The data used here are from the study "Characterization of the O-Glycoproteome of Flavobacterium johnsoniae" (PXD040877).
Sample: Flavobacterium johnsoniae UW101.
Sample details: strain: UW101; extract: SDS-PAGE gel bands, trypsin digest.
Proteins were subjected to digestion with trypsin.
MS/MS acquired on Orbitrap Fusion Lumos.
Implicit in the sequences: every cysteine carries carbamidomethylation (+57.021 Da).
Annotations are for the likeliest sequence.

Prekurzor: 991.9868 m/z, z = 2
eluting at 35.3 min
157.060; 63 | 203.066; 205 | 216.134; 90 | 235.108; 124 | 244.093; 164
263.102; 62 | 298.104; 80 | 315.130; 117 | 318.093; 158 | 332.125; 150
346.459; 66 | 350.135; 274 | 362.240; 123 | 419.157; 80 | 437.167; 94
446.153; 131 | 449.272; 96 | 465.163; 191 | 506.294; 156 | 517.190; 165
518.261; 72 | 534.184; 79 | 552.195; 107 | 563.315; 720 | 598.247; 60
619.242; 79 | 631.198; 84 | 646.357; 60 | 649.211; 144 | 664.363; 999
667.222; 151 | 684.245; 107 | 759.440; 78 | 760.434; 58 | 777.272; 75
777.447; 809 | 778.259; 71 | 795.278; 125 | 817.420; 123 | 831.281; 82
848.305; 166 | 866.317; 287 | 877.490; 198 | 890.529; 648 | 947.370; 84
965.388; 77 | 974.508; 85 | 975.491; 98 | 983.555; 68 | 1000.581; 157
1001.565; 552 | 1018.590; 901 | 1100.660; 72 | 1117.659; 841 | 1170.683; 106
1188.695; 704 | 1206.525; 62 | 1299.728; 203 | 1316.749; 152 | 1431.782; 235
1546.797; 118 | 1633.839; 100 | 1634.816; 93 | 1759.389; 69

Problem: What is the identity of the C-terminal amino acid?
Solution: Lysine (K)

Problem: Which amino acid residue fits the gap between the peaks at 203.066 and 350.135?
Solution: For a gap of 147.069, the match is phenylalanine (F), with residue mass 147.068.

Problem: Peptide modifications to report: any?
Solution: No.

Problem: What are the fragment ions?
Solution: 664.363 -> y7; 1018.590 -> y10; 1117.659 -> y11; 777.447 -> y8; 563.315 -> y6; 1188.695 -> y12; 890.529 -> y9; 1001.565 -> y10-NH3; 866.317 -> b8; 350.135 -> b3; 1431.782 -> y14; 203.066 -> b2; 1299.728 -> y13-NH3; 465.163 -> internal DFSD; 848.305 -> b8-H2O; 244.093 -> internal DQ; 318.093 -> internal SDD; 1000.581 -> y10-H2O; 506.294 -> y5; 1316.749 -> y13; 667.222 -> b6; 332.125 -> b3-H2O; 649.211 -> b6-H2O; 446.153 -> internal SDDQ; 795.278 -> b7; 235.108 -> internal FS; 362.240 -> y3; 817.420 -> y16²⁺; 1546.797 -> y15; 315.130 -> internal DQA; 552.195 -> b5; 1170.683 -> y12-H2O; 1633.839 -> y16; 449.272 -> y4; 437.167 -> b4; 216.134 -> internal SK; 947.370 -> b9-H2O; 419.157 -> b4-H2O; 534.184 -> b5-H2O; 759.440 -> y8-H2O; 965.388 -> b9; 777.272 -> b7-H2O; 778.259 -> b7-NH3; 1206.525 -> b11; 263.102 -> internal DF; 646.357 -> y7-H2O

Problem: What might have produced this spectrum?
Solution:
1. SDFSDDQAVQLLTGGSSKK [very high, 99%]

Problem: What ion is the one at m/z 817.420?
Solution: The m/z 817.420 peak is y16²⁺, meaning the last 16 residues (SDDQAVQLLTGGSSKK), charge 2+.

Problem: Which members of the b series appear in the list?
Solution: b2, b3, b4, b5, b6, b7, b8, b9 and b11.

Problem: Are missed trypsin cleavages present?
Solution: 1; cleavage was missed after K18.

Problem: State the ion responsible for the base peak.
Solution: For m/z 664.363, the assignment is y7: the last 7 residues (TGGSSKK), charge 1+.